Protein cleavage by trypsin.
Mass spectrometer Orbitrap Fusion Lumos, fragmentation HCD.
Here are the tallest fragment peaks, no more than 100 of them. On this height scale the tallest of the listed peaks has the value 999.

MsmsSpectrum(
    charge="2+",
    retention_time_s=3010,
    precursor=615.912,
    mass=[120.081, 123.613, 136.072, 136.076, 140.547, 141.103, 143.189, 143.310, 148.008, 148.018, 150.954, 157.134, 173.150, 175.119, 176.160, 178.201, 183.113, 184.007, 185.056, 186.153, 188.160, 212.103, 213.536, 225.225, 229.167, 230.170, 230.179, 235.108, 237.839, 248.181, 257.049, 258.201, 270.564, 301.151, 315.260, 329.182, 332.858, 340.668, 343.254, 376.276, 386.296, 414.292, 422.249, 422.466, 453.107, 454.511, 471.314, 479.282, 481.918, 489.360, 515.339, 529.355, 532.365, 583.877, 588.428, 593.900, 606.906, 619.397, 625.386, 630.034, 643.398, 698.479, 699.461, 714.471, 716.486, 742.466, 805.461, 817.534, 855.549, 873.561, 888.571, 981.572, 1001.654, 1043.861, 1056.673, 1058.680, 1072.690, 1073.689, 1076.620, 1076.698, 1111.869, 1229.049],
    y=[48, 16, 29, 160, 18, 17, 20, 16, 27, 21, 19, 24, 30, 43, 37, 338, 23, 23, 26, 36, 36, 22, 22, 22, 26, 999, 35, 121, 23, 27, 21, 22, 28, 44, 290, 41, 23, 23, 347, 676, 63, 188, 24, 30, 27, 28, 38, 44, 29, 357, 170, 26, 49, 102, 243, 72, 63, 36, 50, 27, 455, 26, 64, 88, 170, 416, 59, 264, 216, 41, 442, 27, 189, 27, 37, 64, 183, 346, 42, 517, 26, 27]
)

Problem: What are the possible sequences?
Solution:
- (+229.16)-LATQVIK(+229.16) (0.99)

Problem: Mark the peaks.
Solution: y1 (376.28) | y2 (489.36) | y3 (588.43) | y4 (716.49) | y5 (817.53) | y6 (888.57) | b1 (343.25) | b2 (414.29) | b3 (515.34) | b4 (643.40) | b5 (742.47) | b6 (855.55) | y4-H2O (698.48) | y4-NH3 (699.46) | b4-H2O (625.39) | a1 (315.26) | a2 (386.30) | a5 (714.47) | p-H2O^2 (606.91) | int(ATQ) (301.15) | int(TQV) (329.18) | cleaved tag (230.17)